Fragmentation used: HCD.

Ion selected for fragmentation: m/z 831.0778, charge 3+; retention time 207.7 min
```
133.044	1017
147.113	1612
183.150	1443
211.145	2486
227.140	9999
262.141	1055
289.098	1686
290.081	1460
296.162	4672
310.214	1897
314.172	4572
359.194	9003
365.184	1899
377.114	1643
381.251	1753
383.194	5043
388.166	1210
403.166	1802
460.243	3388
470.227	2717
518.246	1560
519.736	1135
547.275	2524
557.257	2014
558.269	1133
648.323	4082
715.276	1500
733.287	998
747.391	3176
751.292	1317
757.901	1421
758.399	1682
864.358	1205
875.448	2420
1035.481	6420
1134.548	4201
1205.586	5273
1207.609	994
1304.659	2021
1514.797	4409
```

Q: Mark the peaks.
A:
y1 +K 147.113
y2 +D 262.141
y3 +P 359.194
y4 +T 460.243
y5 +S 547.275
y6 +T 648.323
y7 +V 747.391
y8 +Q 875.448
y9 +C[Carbamidomethyl] 1035.481
y9²⁺ 518.246
y10 +V 1134.548
y11 +A 1205.586
y12 +V 1304.659
y14 +PL 1514.797
y14²⁺ 757.901
b2 +[Acetyl]-AI 227.140
b3 +S 314.172
b3-H2O 296.162
b4-H2O 383.194
b5-H2O 470.227
b6-H2O 557.257
int. LP-CO 183.150
int. LP 211.145
int. C[Carbamidomethyl]Q 289.098
int. C[Carbamidomethyl]E 290.081
int. PLV 310.214
int. SC[Carbamidomethyl]E 377.114
int. PLVA 381.251
int. VC[Carbamidomethyl]Q 388.166
int. C[Carbamidomethyl]EL 403.166
imm(C(cam)) 133.044
y14²⁺+i 758.399

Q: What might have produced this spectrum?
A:
1) [Acetyl]-AISSSSC[Carbamidomethyl]ELPLVAVC[Carbamidomethyl]QVTSTPDK - 99%

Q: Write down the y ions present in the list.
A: y1, y2, y3, y4, y5, y6, y7, y8, y9, y10, y11, y12 and y14.

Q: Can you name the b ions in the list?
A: b2 and b3.

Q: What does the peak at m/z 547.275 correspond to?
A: The annotation at m/z 547.275 is y5, which stands for the last 5 residues (STPDK), charge 1+.